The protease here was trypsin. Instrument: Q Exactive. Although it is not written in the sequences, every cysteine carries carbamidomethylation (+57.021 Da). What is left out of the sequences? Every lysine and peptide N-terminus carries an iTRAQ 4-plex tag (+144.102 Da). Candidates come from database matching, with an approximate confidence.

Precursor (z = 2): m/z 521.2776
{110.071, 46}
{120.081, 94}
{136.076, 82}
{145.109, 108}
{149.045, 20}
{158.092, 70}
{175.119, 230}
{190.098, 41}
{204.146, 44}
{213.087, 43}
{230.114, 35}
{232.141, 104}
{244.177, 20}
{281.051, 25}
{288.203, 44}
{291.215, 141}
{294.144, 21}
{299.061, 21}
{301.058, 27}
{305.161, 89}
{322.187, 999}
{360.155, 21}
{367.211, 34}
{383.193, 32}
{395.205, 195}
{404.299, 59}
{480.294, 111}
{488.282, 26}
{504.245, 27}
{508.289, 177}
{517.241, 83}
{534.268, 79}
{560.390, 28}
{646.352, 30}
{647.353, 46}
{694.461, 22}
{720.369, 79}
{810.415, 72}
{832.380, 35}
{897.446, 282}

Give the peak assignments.
m/z 175.119: y1 +R
m/z 322.187: y2 +F
m/z 534.268: y4 +PD
m/z 647.353: y5 +L
m/z 810.415: y6 +Y
m/z 232.141: b1 +S
m/z 395.205: b2 +Y
m/z 508.289: b3 +L
m/z 720.369: b5 +PD
m/z 158.092: y1-NH3
m/z 305.161: y2-NH3
m/z 517.241: y4-NH3
m/z 204.146: a1
m/z 367.211: a2
m/z 480.294: a3
m/z 213.087: internal PD
m/z 360.155: internal PDF
m/z 120.081: imm F
m/z 136.076: imm Y
m/z 145.109: cleaved tag

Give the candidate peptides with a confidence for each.
SYLPDFR
Conf.: 0.99